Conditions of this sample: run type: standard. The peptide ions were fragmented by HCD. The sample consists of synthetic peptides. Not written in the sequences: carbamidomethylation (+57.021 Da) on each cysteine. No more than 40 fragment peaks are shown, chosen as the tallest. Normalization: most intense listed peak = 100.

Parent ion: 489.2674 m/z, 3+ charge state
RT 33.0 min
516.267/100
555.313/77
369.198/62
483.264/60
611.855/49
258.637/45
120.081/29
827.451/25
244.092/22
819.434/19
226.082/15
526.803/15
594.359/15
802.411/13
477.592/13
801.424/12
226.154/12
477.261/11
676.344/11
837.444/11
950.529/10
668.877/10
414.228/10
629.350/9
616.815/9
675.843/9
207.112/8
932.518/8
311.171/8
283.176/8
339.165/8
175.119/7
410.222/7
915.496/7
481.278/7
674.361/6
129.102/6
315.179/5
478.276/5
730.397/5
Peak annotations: 120.081: F immonium, 175.119: y1, 226.082: b2-H2O, 226.154: int PK, 244.092: b2, 258.637: y4²⁺, 283.176: int GPK, 311.171: b6-H2O²⁺, 315.179: y5²⁺, 339.165: b3-H2O, 369.198: y3, 410.222: b8-H2O²⁺, 414.228: y7²⁺, 478.276: y8²⁺, 483.264: precursor-H2O³⁺, 516.267: y4, 526.803: y9²⁺, 555.313: y10²⁺, 611.855: y11²⁺, 629.350: y5, 668.877: y12²⁺, 730.397: y6, 819.434: b8-H2O, 827.451: y7, 837.444: b8, 932.518: b9-H2O, 950.529: b9
Top hit: ENLGPKPTIFGHR - very high
Elemental formula: C66H104N20O18
Theoretical neutral mass: 1464.7837 Da
Precursor mass error: -2.3 ppm
Measured neutral mass: 1464.780 Da